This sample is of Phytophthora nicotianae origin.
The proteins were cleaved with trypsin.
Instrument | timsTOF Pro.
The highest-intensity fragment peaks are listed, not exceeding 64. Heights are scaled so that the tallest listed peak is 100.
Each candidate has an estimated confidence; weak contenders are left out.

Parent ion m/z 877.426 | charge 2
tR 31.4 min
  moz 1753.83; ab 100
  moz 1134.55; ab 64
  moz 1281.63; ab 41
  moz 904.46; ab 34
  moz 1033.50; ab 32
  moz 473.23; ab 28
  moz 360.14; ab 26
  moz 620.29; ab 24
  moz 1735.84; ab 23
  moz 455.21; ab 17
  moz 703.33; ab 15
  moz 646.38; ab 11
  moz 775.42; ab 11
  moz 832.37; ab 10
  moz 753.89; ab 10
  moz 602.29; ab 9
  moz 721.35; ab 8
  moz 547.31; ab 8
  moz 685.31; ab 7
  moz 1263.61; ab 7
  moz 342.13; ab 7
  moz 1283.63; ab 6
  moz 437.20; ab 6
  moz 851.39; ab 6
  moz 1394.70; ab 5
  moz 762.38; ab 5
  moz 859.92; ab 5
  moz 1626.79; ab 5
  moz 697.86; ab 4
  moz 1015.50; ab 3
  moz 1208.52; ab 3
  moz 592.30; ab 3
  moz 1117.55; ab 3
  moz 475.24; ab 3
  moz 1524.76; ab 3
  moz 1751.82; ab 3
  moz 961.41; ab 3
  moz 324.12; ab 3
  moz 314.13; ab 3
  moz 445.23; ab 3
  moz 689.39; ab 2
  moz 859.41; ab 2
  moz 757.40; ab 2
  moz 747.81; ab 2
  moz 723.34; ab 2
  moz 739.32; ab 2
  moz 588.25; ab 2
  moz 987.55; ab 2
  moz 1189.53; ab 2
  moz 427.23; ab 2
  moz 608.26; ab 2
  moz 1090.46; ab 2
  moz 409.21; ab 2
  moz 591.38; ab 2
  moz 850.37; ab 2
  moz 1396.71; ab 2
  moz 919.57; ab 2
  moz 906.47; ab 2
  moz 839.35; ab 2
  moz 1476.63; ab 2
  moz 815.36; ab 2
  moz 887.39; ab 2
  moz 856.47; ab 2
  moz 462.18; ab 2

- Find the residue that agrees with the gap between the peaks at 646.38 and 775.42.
  Between the peaks lies a gap of 129.04, matching glutamate (E), for which the residue mass is 129.04.

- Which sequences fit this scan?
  {"ETELFTEEEVDTAIK": "99%"}

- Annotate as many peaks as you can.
  342.13  b3-H2O
360.14  b3
445.23  a4
455.21  b4-H2O
473.23  b4
547.31  y5
592.30  a5
602.29  b5-H2O
620.29  b5
646.38  y6
697.86  y12++
703.33  b6-H2O
721.35  b6
757.40  y7-H2O
762.38  y13++
775.42  y7
832.37  b7-H2O
904.46  y8
961.41  b8-H2O
1015.50  y9-H2O
1033.50  y9
1090.46  b9-H2O
1134.55  y10
1189.53  b10-H2O
1263.61  y11-H2O
1281.63  y11
1394.70  y12
1476.63  b13-H2O
1753.83  prec